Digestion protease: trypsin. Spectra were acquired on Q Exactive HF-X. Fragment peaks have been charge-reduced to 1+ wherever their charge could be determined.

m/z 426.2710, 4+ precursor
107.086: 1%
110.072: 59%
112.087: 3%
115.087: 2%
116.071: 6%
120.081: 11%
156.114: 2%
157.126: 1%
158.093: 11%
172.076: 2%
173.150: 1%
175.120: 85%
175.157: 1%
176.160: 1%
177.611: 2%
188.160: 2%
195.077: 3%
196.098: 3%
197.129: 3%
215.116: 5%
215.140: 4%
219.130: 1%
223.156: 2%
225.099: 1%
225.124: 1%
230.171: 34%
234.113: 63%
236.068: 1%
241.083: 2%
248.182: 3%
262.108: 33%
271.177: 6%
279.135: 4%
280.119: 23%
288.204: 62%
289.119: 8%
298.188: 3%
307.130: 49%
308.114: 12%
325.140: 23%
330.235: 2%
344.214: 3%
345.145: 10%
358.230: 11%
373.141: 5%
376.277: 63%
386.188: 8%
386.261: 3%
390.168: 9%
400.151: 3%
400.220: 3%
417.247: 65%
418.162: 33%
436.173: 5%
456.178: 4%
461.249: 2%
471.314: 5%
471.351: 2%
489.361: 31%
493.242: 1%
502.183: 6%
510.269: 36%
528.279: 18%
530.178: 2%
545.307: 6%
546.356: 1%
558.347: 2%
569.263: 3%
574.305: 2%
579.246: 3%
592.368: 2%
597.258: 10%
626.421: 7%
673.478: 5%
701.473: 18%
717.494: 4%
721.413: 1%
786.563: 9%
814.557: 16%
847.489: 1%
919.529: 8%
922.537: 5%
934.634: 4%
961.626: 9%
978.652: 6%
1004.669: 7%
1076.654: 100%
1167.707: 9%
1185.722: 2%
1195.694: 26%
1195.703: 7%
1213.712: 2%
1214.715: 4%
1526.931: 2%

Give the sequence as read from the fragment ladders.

Converting the precursor at m/z 426.2710 (4+) to neutral mass gives 1701.055 Da.

y series, read from the C-terminus, beginning at water plus a proton (19.018):
y1 376.277: +357.259 = K(+229.16)
y2 489.361: +113.084 = L/I
y3 626.421: +137.060 = H
MH+ minus the last y ion: 1075.64 = an unassigned stretch

b series read N-terminus first; origin at a proton (1.007):
b1 344.214: +343.207 = N with the terminal +229.16
b2 701.473: +357.259 = K(+229.16)
b3 814.557: +113.084 = L/I
b4 961.626: +147.069 = F
b5 1076.654: +115.028 = D
b6 1213.712: +137.058 = H
What remains between the final b ion and the whole peptide (MH+, less water)? 470.34 = a gap that could be K(+229.16) + L/I

[TMT6plex]-NK[TMT6plex]LFDHLK[TMT6plex], calculated mass 1701.055 Da, is the peptide that was matched. The ladders do not distinguish L from I.

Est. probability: 99%
Explained peaks:
376.277	y1
489.361	y2
626.421	y3
344.214	b1
701.473	b2
814.557	b3
961.626	b4
1076.654	b5
1213.712	b6
471.351	y2-H2O
1195.703	b6-H2O
673.478	a2
786.563	a3
1185.722	a6
110.072	imm(H)
120.081	imm(F)
230.171	cleaved tag